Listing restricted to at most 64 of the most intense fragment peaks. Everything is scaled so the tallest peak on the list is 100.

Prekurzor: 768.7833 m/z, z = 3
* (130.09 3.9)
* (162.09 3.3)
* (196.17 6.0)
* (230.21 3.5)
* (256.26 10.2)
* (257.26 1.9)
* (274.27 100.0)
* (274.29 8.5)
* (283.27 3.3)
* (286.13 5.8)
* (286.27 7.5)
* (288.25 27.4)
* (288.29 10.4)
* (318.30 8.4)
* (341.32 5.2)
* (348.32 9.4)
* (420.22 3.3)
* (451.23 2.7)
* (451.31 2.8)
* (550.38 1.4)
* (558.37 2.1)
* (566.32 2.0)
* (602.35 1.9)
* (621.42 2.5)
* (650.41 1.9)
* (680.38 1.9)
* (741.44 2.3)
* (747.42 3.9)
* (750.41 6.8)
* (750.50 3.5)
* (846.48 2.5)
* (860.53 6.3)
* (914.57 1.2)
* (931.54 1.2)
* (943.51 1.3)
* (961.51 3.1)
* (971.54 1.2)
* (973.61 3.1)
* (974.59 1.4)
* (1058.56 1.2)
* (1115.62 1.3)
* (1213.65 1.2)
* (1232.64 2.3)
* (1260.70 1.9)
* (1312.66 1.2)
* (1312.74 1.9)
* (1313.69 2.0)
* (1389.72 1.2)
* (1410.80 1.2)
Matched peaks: 420.22 is y4 | 846.48 is y8 | 961.51 is y9 | 1232.64 is y12 | 747.42 is b6 | 860.53 is b7 | 973.61 is b8 | 1313.69 is y13-H2O
Candidate: [+304.2054]-GGGLTGLLVGTLDVVLDSSAR (fairly confident, 90%)
Chemical formula: C93[13C]7H174N27[15N]O33 | Precursor error: +12.0 ppm | Bond coverage: 7 of 20 | Measured neutral mass: 2303.328 Da | Order taken from the database: G1-G6, G10-L12, V14-D17, S18-R21

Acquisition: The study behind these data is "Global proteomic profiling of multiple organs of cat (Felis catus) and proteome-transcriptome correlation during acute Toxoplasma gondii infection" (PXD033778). The sample is from Felis catus. Sample details: time: 7 days post-infection. The protease used was trypsin. The instrument in this experiment was TripleTOF 5600.